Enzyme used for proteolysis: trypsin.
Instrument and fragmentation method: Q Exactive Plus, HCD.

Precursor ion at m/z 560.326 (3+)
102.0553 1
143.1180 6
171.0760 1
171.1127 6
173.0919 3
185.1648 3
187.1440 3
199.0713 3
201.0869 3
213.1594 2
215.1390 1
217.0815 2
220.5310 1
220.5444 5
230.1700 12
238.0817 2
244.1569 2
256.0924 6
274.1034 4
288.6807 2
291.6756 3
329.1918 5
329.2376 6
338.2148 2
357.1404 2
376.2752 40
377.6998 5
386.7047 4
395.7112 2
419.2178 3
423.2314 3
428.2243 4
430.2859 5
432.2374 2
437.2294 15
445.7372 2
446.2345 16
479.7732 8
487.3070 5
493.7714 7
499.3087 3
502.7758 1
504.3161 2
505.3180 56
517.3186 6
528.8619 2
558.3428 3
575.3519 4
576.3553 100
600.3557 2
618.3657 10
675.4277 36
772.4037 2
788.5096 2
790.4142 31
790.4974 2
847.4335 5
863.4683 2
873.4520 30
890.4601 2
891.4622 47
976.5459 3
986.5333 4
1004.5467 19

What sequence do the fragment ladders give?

Precursor at m/z 560.326 and 3+, hence neutral mass 1677.956 Da.

y ladder as read from the C-terminus, with water plus a proton (19.018) as the base:
y1 376.2752: +357.2574 = K(+229.16)
y2 505.3180: +129.0428 = E
y3 576.3553: +71.0373 = A
y4 675.4277: +99.0724 = V
y5 788.5096: +113.0819 = L/I
MH+ - last y ion: 890.45 = unidentified residues

b ladder from the N-terminus, baseline proton = 1.007:
b1 329.2376: +328.2303 = V with the terminal +229.16
b2 430.2859: +101.0483 = T
b3 517.3186: +87.0327 = S
b4 618.3657: +101.0471 = T
b6 790.4142: +172.0485 = maybe D + G; order not shown
b7 891.4622: +101.0480 = T
b8 1004.5467: +113.0845 = L/I

From these steps alone: [+229.1629]-VTST(172.0485 Da)TLVAEK[+229.1629]. I and L are not distinguished.

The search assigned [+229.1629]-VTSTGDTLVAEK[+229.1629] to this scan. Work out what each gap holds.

172.0485 Da is GD, whose residues add up to 172.048.
Its calculated mass is 1677.955 Da, and the precursor gives 1677.956.

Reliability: 0.99
Peak identities: {"376.2752": "y(1)", "505.3180": "y(2)", "576.3553": "y(3)", "288.6807": "y(3)^2", "675.4277": "y(4)", "338.2148": "y(4)^2", "788.5096": "y(5)", "329.2376": "b(1)", "430.2859": "b(2)", "517.3186": "b(3)", "618.3657": "b(4)", "790.4142": "b(6)", "891.4622": "b(7)", "1004.5467": "b(8)", "487.3070": "y(2)-H2O", "244.1569": "y(2)-H2O^2", "558.3428": "y(3)-H2O", "499.3087": "b(3)-H2O", "600.3557": "b(4)-H2O", "772.4037": "b(6)-H2O", "873.4520": "b(7)-H2O", "986.5333": "b(8)-H2O", "863.4683": "a(7)", "976.5459": "a(8)", "143.1180": "VA-CO internal", "171.1127": "VA internal", "173.0919": "AE-CO internal", "185.1648": "LV-CO internal", "187.1440": "TL-CO internal", "199.0713": "DT-H2O internal", "201.0869": "AE internal", "213.1594": "LV internal", "215.1390": "TL internal", "217.0815": "DT internal", "256.0924": "TGD-H2O internal", "274.1034": "TGD internal", "102.0553": "imm E", "230.1700": "tag ion"}